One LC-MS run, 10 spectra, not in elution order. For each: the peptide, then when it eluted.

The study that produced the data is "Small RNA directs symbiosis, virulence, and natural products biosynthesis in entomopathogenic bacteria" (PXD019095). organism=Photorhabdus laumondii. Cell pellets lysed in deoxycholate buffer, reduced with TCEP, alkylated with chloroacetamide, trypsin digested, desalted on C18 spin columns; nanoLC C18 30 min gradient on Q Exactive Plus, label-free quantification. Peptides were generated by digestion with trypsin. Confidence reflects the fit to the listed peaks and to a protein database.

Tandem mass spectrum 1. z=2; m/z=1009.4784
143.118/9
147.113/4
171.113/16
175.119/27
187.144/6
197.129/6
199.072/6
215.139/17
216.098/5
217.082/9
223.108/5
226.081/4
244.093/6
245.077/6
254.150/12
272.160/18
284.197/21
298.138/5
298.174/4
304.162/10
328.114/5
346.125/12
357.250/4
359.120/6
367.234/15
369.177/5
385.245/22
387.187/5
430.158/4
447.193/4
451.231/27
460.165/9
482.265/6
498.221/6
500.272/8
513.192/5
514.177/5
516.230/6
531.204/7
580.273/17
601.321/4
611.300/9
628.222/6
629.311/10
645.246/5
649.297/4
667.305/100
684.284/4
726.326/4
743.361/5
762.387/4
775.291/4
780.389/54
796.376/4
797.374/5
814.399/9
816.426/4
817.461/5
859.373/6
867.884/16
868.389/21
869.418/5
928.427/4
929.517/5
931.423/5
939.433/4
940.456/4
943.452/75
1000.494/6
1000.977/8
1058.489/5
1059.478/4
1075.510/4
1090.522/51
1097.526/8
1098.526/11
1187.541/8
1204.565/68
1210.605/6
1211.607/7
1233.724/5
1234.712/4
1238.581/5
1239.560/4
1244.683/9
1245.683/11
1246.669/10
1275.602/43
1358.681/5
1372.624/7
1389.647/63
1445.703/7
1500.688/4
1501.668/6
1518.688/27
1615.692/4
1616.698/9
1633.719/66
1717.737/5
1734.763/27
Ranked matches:
1) LGITN[+0.9840]ENANFYISEFER: 99%
Ions assigned:
a2 143.118
b2 171.113
y1 175.119
internal-IT-CO 187.144
internal-IT-H2O 197.129
internal-TN[+0.9840]-H2O 199.072
internal-IT 215.139
internal-EN-CO 216.098
internal-TN[+0.9840] 217.082
internal-EN-H2O 226.081
internal-EN 244.093
internal-N[+0.9840]E 245.077
internal-GIT-H2O 254.150
internal-GIT 272.160
b3 284.197
y2 304.162
internal-TN[+0.9840]E-H2O 328.114
internal-TN[+0.9840]E 346.125
a4 357.250
internal-N[+0.9840]EN 359.120
b4-H2O 367.234
b4 385.245
internal-GITN[+0.9840] 387.187
internal-N[+0.9840]ENA 430.158
internal-NANF 447.193
y3 451.231
internal-TN[+0.9840]EN 460.165
b5-H2O 482.265
b5 500.272
y4 580.273
a6 601.321
b6-H2O 611.300
b6 629.311
y5-H2O 649.297
y5 667.305
b7-NH3 726.326
b7 743.361
y6 780.389
b8-NH3 797.374
b8 814.399
y14-NH3++ 859.373
y14++ 867.884
y14++ M+1 868.389
y7 943.452
b10-NH3 1058.489
b10-NH3 M+1 1059.478
b10 1075.510
y8 1090.522
y9-NH3 1187.541
y9 1204.565
b11 1238.581
y10 1275.602
y11-NH3 1372.624
y11 1389.647
y12-H2O 1500.688
y12-NH3 1501.668
y12 1518.688
y13-H2O 1615.692
y13-NH3 1616.698
y13 1633.719
y14-NH3 1717.737
y14 1734.763
Retention time: 62.0 min

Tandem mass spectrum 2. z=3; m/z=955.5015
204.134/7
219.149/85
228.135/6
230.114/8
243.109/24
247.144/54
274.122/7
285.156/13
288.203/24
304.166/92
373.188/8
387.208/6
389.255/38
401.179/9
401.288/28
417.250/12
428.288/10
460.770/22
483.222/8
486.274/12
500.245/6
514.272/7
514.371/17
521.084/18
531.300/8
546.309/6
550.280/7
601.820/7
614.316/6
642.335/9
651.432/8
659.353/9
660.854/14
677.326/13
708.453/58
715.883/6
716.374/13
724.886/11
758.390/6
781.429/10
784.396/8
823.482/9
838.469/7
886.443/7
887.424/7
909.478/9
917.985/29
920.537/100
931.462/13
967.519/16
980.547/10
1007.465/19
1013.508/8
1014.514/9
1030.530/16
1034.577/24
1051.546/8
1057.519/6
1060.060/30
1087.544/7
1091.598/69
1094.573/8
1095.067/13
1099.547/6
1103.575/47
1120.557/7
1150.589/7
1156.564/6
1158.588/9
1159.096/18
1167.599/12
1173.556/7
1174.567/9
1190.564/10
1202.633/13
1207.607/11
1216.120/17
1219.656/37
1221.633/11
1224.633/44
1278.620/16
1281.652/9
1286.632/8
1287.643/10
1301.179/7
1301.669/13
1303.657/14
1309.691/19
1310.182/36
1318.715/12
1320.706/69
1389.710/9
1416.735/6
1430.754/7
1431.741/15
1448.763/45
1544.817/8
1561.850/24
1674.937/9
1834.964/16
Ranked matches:
1) FVGINQSGQVC[+57.0215]LLQTQGNPN[+0.9840]GHIILR: 99%
Ions assigned:
a2 219.149
internal-IN 228.135
internal-QT 230.114
internal-NQ 243.109
b2 247.144
internal-C[+57.0215]L 274.122
internal-GIN 285.156
y2 288.203
b3 304.166
internal-VC[+57.0215]L 373.188
internal-C[+57.0215]LL 387.208
a4 389.255
internal-QSGQ 401.179
y3 401.288
b4 417.250
y8++ 460.770
internal-VC[+57.0215]LL 486.274
b5-NH3 514.272
y4 514.371
y10++ 546.309
y11-NH3++ 601.820
y5 651.432
b6 659.353
y12++ 660.854
y6 708.453
y13-H2O++ 715.883
y13-NH3++ 716.374
y13++ 724.886
y14++ 781.429
y7 823.482
y16-NH3++ 909.478
y16++ 917.985
y8 920.537
b9 931.462
y17++ 967.519
b10-NH3 1013.508
b10-NH3 M+1 1014.514
b10 1030.530
y9 1034.577
y19-NH3++ 1051.546
y19++ 1060.060
y10 1091.598
y20-H2O++ 1094.573
y20-NH3++ 1095.067
y20++ 1103.575
y21-NH3++ 1159.096
y21++ 1167.599
b11 1190.564
y11-NH3 1202.633
y22-NH3++ 1216.120
y11 1219.656
y22++ 1224.633
b12-NH3 1286.632
b12-NH3 M+1 1287.643
y24-NH3++ 1301.179
y24-NH3++ M+1 1301.669
b12 1303.657
y24++ 1309.691
y24++ M+1 1310.182
y12 1320.706
b13 1416.735
y13-H2O 1430.754
y13-NH3 1431.741
y13 1448.763
y14 1561.850
y15 1674.937
y16 1834.964
Retention time: 53.7 min

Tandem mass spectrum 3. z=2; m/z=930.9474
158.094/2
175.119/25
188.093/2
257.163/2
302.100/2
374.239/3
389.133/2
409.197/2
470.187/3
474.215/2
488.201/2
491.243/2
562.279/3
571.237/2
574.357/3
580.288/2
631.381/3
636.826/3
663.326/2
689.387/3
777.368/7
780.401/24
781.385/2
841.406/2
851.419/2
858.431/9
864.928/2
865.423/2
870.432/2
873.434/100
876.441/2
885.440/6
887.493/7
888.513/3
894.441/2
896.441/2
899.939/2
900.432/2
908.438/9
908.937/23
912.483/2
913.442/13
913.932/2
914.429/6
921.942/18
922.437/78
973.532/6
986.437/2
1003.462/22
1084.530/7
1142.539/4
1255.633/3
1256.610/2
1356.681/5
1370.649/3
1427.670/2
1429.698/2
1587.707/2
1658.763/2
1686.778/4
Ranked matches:
1) N[+0.9840]GESVTLRPENTAGC[+57.0215]VR: 99%
Ions assigned:
y1-NH3 158.094
y1 175.119
y2-NH3 257.163
b3 302.100
b4 389.133
b5-H2O 470.187
y4-NH3 474.215
b5 488.201
y4 491.243
y5 562.279
b6-H2O 571.237
y10++ 580.288
y11++ 636.826
y6 663.326
y7 777.368
y14++ 780.401
b8-NH3 841.406
b8 858.431
y16-NH3++ 864.928
y16-NH3++ M+1 865.423
y16++ 873.434
prec-H2O++ 921.942
prec-NH3++ 922.437
y9-NH3 986.437
y9 1003.462
b10 1084.530
y10-NH3 1142.539
y11-NH3 1255.633
y12-NH3 1356.681
b13 1370.649
b14 1427.670
b15 1587.707
a16 1658.763
b16 1686.778
Retention time: 24.6 min

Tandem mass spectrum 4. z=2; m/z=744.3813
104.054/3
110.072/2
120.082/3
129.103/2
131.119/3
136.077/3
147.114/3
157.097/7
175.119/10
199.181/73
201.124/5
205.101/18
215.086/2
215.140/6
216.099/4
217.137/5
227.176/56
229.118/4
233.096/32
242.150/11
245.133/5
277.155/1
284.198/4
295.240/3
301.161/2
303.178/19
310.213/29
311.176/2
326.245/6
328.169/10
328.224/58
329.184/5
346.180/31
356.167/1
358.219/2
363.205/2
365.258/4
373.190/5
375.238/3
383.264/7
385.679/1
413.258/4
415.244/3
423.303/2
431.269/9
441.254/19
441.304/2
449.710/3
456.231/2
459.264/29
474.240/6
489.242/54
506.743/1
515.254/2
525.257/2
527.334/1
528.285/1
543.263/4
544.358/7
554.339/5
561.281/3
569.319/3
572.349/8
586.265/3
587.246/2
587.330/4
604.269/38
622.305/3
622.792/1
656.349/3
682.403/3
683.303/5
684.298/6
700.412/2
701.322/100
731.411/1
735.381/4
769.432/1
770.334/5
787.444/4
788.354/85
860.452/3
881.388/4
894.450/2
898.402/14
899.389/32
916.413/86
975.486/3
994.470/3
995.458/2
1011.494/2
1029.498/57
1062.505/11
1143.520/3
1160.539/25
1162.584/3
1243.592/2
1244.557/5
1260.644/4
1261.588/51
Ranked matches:
1) LITMLQSPN[+0.9840]GEQR: 99%
Ions assigned:
imm M 104.054
y1 175.119
a2 199.181
internal-TM-CO 205.101
internal-TM-H2O 215.086
internal-IT 215.140
internal-QS 216.099
internal-ML-CO 217.137
b2 227.176
internal-TM 233.096
internal-LQ 242.150
internal-ML 245.133
y2 303.178
b3-H2O 310.213
internal-LQS-H2O 311.176
internal-ITM-H2O 328.169
b3 328.224
internal-LQS 329.184
internal-ITM 346.180
internal-MLQ 373.190
y7-H2O++ 385.679
a4 431.269
b4-H2O 441.254
y8-H2O++ 449.710
b4 459.264
internal-TMLQ 474.240
y4 489.242
y9-NH3++ 506.743
y9++ 515.254
a5 544.358
b5-H2O 554.339
b5 572.349
y5-H2O 586.265
y5-NH3 587.246
y5 604.269
b6-H2O 682.403
y6-NH3 684.298
b6 700.412
y6 701.322
prec-H2O++ 735.381
b7-H2O 769.432
b7 787.444
y7 788.354
y8-H2O 898.402
y8-NH3 899.389
y8 916.413
y9-H2O 1011.494
y9 1029.498
y10-NH3 1143.520
y10 1160.539
y11-NH3 1244.557
y11 1261.588
Retention time: 37.1 min

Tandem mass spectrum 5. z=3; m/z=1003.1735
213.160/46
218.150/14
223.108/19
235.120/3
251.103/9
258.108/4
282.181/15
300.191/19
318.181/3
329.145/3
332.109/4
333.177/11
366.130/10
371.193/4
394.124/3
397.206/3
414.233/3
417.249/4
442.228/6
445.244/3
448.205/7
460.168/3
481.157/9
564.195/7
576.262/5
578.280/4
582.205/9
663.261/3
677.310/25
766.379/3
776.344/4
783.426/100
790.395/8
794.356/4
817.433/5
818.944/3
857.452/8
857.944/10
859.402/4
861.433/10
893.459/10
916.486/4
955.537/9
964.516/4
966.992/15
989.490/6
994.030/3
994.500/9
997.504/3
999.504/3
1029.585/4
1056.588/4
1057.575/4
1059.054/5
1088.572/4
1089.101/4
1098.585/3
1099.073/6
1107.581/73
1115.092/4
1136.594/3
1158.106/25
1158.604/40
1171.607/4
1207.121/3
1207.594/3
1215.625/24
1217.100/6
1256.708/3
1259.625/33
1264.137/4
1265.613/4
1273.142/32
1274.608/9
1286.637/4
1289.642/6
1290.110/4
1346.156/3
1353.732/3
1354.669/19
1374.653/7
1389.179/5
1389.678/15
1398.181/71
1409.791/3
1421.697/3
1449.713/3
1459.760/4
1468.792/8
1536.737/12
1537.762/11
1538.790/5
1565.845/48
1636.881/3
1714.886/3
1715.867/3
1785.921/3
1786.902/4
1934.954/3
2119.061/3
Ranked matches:
1) VISYDDTPLAFAALRN[+0.9840]GNVQAITQDDAK: 95%
Ions assigned:
b2 213.160
y2 218.150
internal-SY-CO 223.108
internal-SY 251.103
b3-H2O 282.181
b3 300.191
internal-DDT 332.109
y3 333.177
internal-SYD 366.130
internal-YDD 394.124
internal-QAIT 414.233
b4-H2O 445.244
y4 448.205
internal-TQDD 460.168
internal-SYDD 481.157
y5 576.262
b5 578.280
y6 677.310
b7-H2O 776.344
y7 790.395
b7 794.356
b15++ 817.433
y16++ 857.944
y8 861.433
y17++ 893.459
y18++ 966.992
y9 989.490
prec-NH3+++ 997.504
y20++ 1059.054
y21-H2O++ 1098.585
y21-NH3++ 1099.073
y21++ 1107.581
y22++ 1158.106
y22++ M+1 1158.604
y23++ 1215.625
y12 1259.625
y24-H2O++ 1264.137
y24++ 1273.142
y25-NH3++ 1346.156
y25++ 1354.669
y13 1374.653
y26-H2O++ 1389.179
y26-NH3++ 1389.678
y26++ 1398.181
b14-H2O 1459.760
y16 1714.886
y16 M+1 1715.867
y17 1785.921
y17 M+1 1786.902
Retention time: 61.0 min

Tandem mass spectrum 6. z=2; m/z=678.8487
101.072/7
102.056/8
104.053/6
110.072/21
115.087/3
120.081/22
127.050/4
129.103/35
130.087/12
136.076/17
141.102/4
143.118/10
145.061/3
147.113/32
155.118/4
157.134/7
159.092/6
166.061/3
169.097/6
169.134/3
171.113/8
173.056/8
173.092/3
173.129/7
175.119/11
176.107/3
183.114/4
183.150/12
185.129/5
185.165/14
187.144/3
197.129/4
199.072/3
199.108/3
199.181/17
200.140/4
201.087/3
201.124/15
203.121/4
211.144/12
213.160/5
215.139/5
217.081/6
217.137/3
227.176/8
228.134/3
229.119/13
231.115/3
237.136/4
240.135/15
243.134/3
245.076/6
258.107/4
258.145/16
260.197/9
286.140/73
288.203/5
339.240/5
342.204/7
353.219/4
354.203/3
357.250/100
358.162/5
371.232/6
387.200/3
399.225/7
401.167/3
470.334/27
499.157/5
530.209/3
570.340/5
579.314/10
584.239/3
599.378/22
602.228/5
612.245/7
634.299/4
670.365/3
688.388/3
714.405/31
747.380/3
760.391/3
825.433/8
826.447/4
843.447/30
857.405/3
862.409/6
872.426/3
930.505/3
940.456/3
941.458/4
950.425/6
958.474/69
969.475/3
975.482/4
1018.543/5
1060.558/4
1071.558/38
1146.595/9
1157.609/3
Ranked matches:
1) GDILDEN[+0.9840]ELPLK: 99%
Ions assigned:
imm E 102.056
y1-H2O 129.103
y1-NH3 130.087
a2 145.061
y1 147.113
b2 173.056
internal-LP-CO 183.150
internal-IL-CO 199.181
internal-DI-CO 201.124
internal-LP 211.144
internal-EL-CO 215.139
internal-DE-CO 217.081
internal-IL 227.176
internal-DI 229.119
internal-EL 243.134
internal-DE 245.076
a3 258.145
y2 260.197
b3 286.140
y3-H2O 339.240
internal-DIL 342.204
y3 357.250
internal-LDE 358.162
a4 371.232
b4 399.225
y4 470.334
y5 599.378
y6 714.405
y7-H2O 825.433
y7-H2O M+1 826.447
y7 843.447
y8-H2O 940.456
y8 958.474
y9 1071.558
Retention time: 47.4 min

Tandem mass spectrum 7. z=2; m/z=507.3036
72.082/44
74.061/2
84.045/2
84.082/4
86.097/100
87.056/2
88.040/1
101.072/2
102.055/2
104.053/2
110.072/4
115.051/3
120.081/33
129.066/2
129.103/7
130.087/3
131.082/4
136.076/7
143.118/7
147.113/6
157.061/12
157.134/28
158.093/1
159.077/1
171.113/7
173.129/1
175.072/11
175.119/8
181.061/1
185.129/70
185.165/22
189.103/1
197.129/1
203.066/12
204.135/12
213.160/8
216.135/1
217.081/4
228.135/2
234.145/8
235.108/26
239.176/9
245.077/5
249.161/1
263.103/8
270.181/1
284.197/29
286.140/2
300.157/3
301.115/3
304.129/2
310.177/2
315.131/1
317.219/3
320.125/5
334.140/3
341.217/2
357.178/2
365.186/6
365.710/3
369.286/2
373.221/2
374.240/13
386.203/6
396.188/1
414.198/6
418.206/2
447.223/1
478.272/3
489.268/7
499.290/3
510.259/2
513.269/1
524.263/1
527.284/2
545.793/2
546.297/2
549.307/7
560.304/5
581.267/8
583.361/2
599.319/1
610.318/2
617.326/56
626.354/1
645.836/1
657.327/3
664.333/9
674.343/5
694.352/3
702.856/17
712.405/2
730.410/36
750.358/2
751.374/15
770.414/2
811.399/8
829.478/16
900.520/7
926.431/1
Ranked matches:
1) LAVIGAN[+0.9840]GIGK: 99%
Ions assigned:
imm V 72.082
imm K-NH3 84.082
imm L/I 86.097
internal-GA-CO 101.072
internal-GA 129.066
y1-H2O 129.103
y1-NH3 130.087
internal-AV-CO 143.118
y1 147.113
a2 157.134
internal-AV 171.113
b2 185.129
internal-VI-CO 185.165
y2 204.135
internal-VI 213.160
internal-GIG 228.135
internal-VIG 270.181
b3 284.197
internal-N[+0.9840]GI 286.140
internal-GAN[+0.9840]G 301.115
y3 317.219
internal-AVIG 341.217
internal-IGAN[+0.9840] 357.178
y8++ 365.710
y4 374.240
y5 489.268
y6 560.304
y7 617.326
y8 730.410
y9 829.478
y10 900.520
Retention time: 35.1 min

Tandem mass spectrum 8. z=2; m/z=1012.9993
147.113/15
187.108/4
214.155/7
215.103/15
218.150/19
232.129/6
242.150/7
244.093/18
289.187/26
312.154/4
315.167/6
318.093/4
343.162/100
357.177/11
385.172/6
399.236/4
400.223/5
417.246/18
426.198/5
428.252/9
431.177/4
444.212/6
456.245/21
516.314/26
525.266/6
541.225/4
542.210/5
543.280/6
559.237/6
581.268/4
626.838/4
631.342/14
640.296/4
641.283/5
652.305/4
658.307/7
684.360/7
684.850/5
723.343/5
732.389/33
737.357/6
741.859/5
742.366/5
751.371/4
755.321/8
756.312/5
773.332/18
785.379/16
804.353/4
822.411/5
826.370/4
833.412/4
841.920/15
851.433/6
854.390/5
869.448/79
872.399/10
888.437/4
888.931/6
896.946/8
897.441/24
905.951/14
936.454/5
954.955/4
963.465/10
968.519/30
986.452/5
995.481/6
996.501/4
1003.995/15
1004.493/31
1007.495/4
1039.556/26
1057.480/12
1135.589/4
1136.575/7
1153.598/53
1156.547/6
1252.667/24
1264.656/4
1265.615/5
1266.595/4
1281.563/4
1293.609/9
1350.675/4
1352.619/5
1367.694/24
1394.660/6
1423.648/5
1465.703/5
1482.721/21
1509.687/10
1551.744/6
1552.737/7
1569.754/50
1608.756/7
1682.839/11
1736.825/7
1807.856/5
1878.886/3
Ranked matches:
1) VDQLSN[+0.9840]DVNAVHTDVQAAK: 99%
Ions assigned:
y1 147.113
a2 187.108
internal-QL-CO 214.155
b2 215.103
y2 218.150
internal-QL 242.150
internal-DQ 244.093
y3 289.187
a3 315.167
internal-SN[+0.9840]D 318.093
b3 343.162
internal-DQL 357.177
y4-H2O 399.236
y4-NH3 400.223
y4 417.246
a4 428.252
internal-LSN[+0.9840]D 431.177
internal-DQLS 444.212
b4 456.245
y5 516.314
b5-H2O 525.266
b5 543.280
y12++ 626.838
y6 631.342
b6-H2O 640.296
b6-NH3 641.283
b6 658.307
y7 732.389
y14++ 741.859
y14++ M+1 742.366
b7-NH3 756.312
b7 773.332
y15++ 785.379
y16-NH3++ 833.412
y16++ 841.920
y8-H2O 851.433
b8-H2O 854.390
y8 869.448
b8 872.399
y17-H2O++ 896.946
y17-NH3++ 897.441
y17++ 905.951
y18-NH3++ 954.955
y18++ 963.465
y9 968.519
b9 986.452
prec-H2O++ 1003.995
prec-NH3++ 1004.493
y10 1039.556
b10 1057.480
y11-H2O 1135.589
y11-NH3 1136.575
y11 1153.598
b11 1156.547
y12 1252.667
a12 1265.615
b12 1293.609
y13-NH3 1350.675
y13 1367.694
b13 1394.660
y14-NH3 1465.703
y14 1482.721
b14 1509.687
y15-H2O 1551.744
y15-NH3 1552.737
y15 1569.754
b15 1608.756
y16 1682.839
b16 1736.825
b17 1807.856
b18 1878.886
Retention time: 28.9 min

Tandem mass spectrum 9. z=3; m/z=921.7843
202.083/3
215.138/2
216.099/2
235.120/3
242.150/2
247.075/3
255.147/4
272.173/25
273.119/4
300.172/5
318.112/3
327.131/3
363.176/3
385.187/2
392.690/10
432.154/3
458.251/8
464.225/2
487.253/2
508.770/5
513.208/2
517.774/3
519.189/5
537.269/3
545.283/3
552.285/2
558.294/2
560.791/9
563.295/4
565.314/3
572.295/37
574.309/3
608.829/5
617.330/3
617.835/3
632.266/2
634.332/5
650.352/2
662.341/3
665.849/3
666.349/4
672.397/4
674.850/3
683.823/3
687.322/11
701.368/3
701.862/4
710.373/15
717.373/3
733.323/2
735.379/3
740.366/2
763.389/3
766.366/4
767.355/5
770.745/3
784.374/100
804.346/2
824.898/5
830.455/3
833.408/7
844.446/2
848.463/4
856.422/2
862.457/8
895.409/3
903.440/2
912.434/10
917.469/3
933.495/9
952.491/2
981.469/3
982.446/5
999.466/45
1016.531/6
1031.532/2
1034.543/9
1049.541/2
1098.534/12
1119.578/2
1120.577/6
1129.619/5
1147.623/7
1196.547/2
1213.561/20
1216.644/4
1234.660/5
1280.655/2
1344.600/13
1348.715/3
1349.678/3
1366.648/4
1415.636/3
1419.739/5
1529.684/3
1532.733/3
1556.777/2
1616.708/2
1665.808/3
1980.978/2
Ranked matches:
1) WLPHQTVATLSNAMDVSQPN[+0.9840]NWPR: 85%
2) WLPHQTVATLSNAMDVSQPNN[+0.9840]WPR: 15%
Same sequence; the site is what is uncertain.
Ions assigned for the first candidate:
internal-SN 202.083
internal-TL 215.138
internal-SQ 216.099
internal-PH 235.120
internal-MD 247.075
y2-NH3 255.147
y2 272.173
internal-SNA 273.119
b2 300.172
internal-AMD 318.112
internal-PN[+0.9840]N 327.131
internal-PHQ 363.176
y6++ 392.690
internal-NAMD 432.154
y3 458.251
internal-PHQT 464.225
b9-H2O++ 508.770
internal-PN[+0.9840]NW 513.208
b9++ 517.774
internal-PHQTV 563.295
b10-H2O++ 565.314
y4 572.295
b11-H2O++ 608.829
b11++ 617.835
internal-PHQTVA 634.332
b5 662.341
b12-H2O++ 665.849
b12-H2O++ M+1 666.349
b12++ 674.850
y5 687.322
b13-H2O++ 701.368
b13-NH3++ 701.862
b13++ 710.373
b6 763.389
y6-NH3 767.355
y6 784.374
b15-NH3++ 824.898
b15++ 833.408
b7-H2O 844.446
b7 862.457
y7-NH3 895.409
y7 912.434
b8 933.495
y8-NH3 982.446
y8 999.466
b9-H2O 1016.531
b9 1034.543
y9 1098.534
b10-H2O 1129.619
b10 1147.623
y10 1213.561
b11-H2O 1216.644
b11 1234.660
y11 1344.600
y12 1415.636
b13 1419.739
y13 1529.684
y14 1616.708
b15 1665.808
Retention time: 55.3 min

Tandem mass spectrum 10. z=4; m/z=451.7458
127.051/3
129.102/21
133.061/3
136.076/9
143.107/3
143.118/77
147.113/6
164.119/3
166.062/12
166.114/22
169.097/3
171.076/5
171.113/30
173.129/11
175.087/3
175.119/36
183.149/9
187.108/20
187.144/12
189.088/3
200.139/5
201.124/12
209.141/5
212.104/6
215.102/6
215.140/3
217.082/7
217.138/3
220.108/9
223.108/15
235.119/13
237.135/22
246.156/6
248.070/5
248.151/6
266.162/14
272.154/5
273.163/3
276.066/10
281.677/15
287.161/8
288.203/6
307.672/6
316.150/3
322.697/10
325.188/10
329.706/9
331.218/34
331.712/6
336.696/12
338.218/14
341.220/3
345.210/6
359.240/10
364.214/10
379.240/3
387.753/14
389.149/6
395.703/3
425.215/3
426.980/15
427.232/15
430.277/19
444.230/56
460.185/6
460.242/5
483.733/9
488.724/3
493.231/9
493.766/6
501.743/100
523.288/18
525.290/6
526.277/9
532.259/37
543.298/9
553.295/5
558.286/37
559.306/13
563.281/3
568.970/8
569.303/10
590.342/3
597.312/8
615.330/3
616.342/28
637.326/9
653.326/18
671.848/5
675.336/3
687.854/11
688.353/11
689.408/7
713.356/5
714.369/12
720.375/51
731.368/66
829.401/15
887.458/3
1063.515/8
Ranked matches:
1) VHKPNLIN[+0.9840]C[+57.0215]LAPDRR: 99%
Ions assigned:
y2++ 166.114
y1 175.119
a2 209.141
b2 237.135
y4++ 272.154
y5++ 307.672
internal-PNL 325.188
y2 331.218
b6-NH3++ 336.696
internal-NLI 341.220
b6++ 345.210
y6++ 364.214
internal-IN[+0.9840]C[+57.0215] 389.149
y14++++ 426.980
y14++++ M+1 427.232
y7++ 444.230
internal-N[+0.9840]C[+57.0215]LA 460.185
y8-NH3++ 493.231
y8++ 501.743
y13+++ 523.288
y4-H2O 525.290
y4-NH3 526.277
y4 543.298
internal-PNLIN[+0.9840] 553.295
y9++ 558.286
y14+++ 568.970
y14+++ M+1 569.303
y5-NH3 597.312
y11++ 671.848
b6 689.408
y12++ 720.375
y7 887.458
Retention time: 21.7 min